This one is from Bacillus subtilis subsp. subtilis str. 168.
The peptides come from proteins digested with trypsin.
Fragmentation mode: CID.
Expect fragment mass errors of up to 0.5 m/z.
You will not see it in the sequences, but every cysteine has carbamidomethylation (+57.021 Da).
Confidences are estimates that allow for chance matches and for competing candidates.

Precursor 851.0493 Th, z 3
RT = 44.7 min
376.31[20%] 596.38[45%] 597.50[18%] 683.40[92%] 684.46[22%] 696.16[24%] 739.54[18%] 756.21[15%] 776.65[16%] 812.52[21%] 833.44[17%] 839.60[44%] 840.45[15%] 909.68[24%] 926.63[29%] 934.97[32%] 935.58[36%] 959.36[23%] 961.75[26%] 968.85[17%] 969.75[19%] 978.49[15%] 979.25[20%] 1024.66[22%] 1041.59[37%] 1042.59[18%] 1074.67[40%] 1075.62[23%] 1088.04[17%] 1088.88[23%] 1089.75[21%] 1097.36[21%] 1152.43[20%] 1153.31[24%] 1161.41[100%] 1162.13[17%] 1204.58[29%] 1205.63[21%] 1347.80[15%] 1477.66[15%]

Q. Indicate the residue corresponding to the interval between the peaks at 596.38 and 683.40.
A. A difference of 87.02 is observed; it matches serine (S), residue mass 87.03.

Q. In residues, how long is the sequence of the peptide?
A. Length: 22 residues.

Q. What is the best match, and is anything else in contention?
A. VMEGSMVKVISWYDNESGYSNR (confidence 99%)

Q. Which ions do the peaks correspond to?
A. 376.31 [y3], 596.38 [y5], 597.50 [y5 isotope], 683.40 [y6], 684.46 [y6 isotope], 696.16 [y11^2+], 739.54 [y12^2+], 756.21 [b13^2+], 812.52 [y7], 909.68 [y15^2+], 926.63 [y8 or b16-NH3^2+], 934.97 [b16^2+], 959.36 [y16^2+], 969.75 [b17-H2O^2+], 978.49 [b17^2+], 1024.66 [y17^2+], 1041.59 [y9], 1042.59 [y9 isotope], 1074.67 [b10], 1075.62 [b10 isotope], 1088.88 [b19^2+], 1161.41 [y20^2+], 1204.58 [y10], 1205.63 [y10 isotope], 1347.80 [b12], 1477.66 [y12]